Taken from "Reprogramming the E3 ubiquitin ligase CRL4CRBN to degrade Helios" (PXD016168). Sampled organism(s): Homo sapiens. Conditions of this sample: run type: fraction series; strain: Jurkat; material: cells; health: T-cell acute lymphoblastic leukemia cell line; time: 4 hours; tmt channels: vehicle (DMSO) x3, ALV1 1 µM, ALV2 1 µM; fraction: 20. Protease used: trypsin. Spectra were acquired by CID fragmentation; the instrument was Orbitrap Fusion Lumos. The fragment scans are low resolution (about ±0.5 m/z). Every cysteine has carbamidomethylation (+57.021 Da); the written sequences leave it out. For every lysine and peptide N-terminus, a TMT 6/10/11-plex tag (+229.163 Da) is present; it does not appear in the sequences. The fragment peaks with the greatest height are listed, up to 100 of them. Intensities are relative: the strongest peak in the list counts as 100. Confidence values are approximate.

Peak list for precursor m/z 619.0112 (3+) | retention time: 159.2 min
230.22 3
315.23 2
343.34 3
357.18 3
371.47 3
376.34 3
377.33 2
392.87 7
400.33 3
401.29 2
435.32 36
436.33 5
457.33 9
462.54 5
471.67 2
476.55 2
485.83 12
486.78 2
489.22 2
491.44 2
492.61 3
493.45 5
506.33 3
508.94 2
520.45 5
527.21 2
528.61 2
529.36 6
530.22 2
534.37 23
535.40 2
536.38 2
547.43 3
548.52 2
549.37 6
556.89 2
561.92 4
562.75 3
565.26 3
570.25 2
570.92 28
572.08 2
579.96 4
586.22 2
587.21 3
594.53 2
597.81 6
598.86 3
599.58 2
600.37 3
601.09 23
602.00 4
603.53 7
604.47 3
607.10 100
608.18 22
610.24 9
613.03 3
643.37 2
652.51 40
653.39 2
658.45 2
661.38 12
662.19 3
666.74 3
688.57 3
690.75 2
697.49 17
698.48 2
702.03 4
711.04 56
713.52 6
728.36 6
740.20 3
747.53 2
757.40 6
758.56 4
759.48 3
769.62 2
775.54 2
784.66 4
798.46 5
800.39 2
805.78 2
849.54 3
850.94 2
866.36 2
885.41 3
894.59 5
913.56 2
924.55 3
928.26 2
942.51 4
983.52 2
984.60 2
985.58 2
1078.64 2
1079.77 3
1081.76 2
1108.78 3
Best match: VISALAEGSTYVPYR, probability 99%
Calculated monoisotopic mass: 1854.0090 Da
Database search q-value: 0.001
Labelled peaks: 435.32 y3, 534.37 y4, 697.49 y5, 798.46 y6, 885.41 y7, 942.51 y8, 600.37 b4, 713.52 b5, 784.66 b6, 913.56 b7, 457.33 b7++, 485.83 b8++, 661.38 b11++, 711.04 b12++, 570.92 b10-H2O++, 652.51 b11-H2O++, 436.33 y3 M+1, 535.40 y4 M+1, 698.48 y5 M+1